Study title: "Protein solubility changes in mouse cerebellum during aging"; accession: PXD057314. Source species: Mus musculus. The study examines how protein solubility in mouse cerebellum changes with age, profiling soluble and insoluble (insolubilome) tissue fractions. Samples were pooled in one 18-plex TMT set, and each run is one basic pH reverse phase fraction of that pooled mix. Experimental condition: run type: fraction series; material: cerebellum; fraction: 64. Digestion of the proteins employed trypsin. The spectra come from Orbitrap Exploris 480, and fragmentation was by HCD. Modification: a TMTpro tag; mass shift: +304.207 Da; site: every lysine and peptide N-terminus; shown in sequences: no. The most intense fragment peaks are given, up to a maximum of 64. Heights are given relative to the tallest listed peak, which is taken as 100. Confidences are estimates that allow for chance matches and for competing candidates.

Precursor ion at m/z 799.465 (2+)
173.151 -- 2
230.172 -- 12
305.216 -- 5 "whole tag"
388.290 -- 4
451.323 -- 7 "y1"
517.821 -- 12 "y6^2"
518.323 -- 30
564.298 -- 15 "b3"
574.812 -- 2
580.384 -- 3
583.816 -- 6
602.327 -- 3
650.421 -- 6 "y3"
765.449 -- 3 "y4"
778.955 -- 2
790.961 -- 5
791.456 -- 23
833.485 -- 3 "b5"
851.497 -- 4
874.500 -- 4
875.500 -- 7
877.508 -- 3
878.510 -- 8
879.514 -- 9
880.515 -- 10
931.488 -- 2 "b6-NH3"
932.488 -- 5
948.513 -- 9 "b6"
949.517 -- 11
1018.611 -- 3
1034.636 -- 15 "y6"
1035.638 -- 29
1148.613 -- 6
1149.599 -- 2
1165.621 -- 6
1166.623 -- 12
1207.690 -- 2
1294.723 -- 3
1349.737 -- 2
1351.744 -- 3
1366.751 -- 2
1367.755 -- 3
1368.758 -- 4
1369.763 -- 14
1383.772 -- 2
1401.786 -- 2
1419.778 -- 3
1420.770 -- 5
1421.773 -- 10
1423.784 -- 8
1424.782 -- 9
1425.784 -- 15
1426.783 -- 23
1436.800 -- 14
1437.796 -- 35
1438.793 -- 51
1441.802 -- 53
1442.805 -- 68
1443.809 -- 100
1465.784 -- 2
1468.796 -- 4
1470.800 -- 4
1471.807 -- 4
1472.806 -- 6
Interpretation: SGDLRDAQK
Certainty: good
Monoisotopic mass: 1596.9081 Da | Intensity explained: 11% | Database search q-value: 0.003 | Precursor neutral mass: 1596.915 Da